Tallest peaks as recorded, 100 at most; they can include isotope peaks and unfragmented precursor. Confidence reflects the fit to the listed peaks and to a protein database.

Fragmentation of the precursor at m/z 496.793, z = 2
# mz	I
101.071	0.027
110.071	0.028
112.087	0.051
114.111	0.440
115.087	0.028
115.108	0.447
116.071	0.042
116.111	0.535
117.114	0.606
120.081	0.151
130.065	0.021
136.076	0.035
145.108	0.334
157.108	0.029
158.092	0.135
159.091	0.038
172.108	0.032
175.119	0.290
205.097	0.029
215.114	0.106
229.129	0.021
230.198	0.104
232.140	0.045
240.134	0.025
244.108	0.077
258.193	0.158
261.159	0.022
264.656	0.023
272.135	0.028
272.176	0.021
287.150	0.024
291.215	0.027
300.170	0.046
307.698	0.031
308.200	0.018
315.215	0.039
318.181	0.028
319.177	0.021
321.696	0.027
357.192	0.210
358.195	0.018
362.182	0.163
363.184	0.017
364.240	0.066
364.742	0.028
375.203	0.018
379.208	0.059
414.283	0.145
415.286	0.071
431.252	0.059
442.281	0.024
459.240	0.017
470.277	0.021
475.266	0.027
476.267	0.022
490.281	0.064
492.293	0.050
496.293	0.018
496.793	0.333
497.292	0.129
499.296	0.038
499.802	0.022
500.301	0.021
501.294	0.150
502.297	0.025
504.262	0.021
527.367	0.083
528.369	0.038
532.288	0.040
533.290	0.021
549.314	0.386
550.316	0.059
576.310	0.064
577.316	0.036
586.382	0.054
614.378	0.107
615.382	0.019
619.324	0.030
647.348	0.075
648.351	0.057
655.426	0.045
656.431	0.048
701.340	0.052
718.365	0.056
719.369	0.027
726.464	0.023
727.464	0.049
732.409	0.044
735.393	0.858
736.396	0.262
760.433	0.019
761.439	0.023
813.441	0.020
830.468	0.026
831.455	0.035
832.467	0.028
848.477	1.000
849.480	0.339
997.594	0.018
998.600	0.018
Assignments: 175.119 [y1 +R]; 232.140 [y2 +G]; 379.208 [y3 +F]; 492.293 [y4 +L]; 549.314 [y5 +G]; 735.393 [y6 +W]; 258.193 [b1 +[+144.1021]-L]; 501.294 [b3 +WG]; 614.378 [b4 +L]; 761.439 [b5 +F]; 157.108 [y1-H2O]; 158.092 [y1-NH3]; 215.114 [y2-NH3]; 362.182 [y3-NH3]; 475.266 [y4-NH3]; 532.288 [y5-NH3]; 718.365 [y6-NH3]; 230.198 [a1]; 586.382 [a4]; 496.793 [prec^2]; 205.097 [int FG]; 244.108 [int WG]; 261.159 [int LF]; 318.181 [int GLF]; 357.192 [int WGL]; 375.203 [int GLFG]; 504.262 [int WGLF]; 112.087 [Imm-R-NH3]; 120.081 [Imm-F]; 159.091 [Imm-W]; 145.108 [whole tag]; 114.111 [tag reporter]; 115.108 [tag reporter]; 116.111 [tag reporter]; 117.114 [tag reporter]; 358.195 [int WGL iso1]; 363.184 [y3-NH3 iso1]; 497.292 [prec^2 iso1]; 502.297 [b3 iso1]; 533.290 [y5-NH3 iso1]; 550.316 [y5 iso1]; 615.382 [b4 iso1]; 719.369 [y6-NH3 iso1]; 736.396 [y6 iso1]
Possible identities:
#1 [+144.1021]-LWGLFGR: 0.99
Intensity explained: 67%
Cleavages seen: 6 of 6
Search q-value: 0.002
Order taken from the database: none

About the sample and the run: Material from Mus musculus was analysed. Sample details: material: sperm; itraq mix: Cmtm4 knockout and wild type. Digest: trypsin. The data come from Q Exactive.